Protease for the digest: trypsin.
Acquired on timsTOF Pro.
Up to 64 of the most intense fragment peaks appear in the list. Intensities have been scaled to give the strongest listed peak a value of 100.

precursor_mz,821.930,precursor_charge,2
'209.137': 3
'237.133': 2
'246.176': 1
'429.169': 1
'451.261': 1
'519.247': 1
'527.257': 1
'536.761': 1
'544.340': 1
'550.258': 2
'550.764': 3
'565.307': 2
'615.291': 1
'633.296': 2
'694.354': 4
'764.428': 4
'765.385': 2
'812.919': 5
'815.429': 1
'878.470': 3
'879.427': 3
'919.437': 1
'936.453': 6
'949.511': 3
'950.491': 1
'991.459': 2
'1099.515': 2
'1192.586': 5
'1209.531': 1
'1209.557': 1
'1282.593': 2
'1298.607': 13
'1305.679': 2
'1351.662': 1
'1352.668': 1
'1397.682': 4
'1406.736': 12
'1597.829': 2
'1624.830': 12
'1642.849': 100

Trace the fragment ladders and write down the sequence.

Charge 2+ and m/z 821.930 put the neutral mass of the precursor at 1641.845 Da.

y ladder, read from the C-terminal end, beginning with water plus a proton (19.018):
y2 246.176: +227.158 = possibly A + R, or K + V
y 544.340: +298.164 = residues left unassigned
y 764.428: +220.088 = possibly G + Y
y 878.470: +114.042 = N
y 949.511: +71.041 = A
y 1192.586: +243.075 = possibly D + Q, or E + N
y 1305.679: +113.093 = L/I
y 1406.736: +101.057 = T
MH+ exceeds the last y ion by 236.12, corresponding to possibly H + V

The b ladder begins at 1.007 (a proton) and is read from the N-terminus:
b2 237.133: +236.126 = possibly H + V
b4 451.261: +214.128 = possibly L/I + T
b5 565.307: +114.046 = N
b6 694.354: +129.047 = E
b7 765.385: +71.031 = A
b8 879.427: +114.042 = N
b9 936.453: +57.026 = G
b10 1099.515: +163.062 = Y
b12 1298.607: +199.092 = possibly A + Q
b13 1397.682: +99.075 = V
Gap between the last b ion and the whole peptide (MH+, less water): 227.16 = possibly K + V

These steps get as far as <236.126>TLNEANGY<199.092>V<227.158>, leaving the gaps open. Read L as L or I.

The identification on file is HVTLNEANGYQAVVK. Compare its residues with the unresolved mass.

- HV: calculated 236.127, observed 236.126
- QA: calculated 199.096, observed 199.092
- VK: calculated 227.163, observed 227.158
Calculated mass 1641.847 Da; observed 1641.845 Da.

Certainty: high
Annotated peaks:
ion	m/z
precursor	1642.849
b12	1298.607
y13	1406.736
b9	936.453
y11	1192.586
precursor-H2O(2+)	812.919
y7	764.428
b6	694.354
b13	1397.682
y8	878.470
a2	209.137
b8	879.427
b10(2+) 13C	550.764
y9	949.511
b10(2+)	550.258
b10	1099.515
y12	1305.679
b2	237.133
b5	565.307
b7	765.385
y5	544.340
b4	451.261
b11-H2O	1209.557
b9-NH3	919.437
int. NEAN	429.169
y2	246.176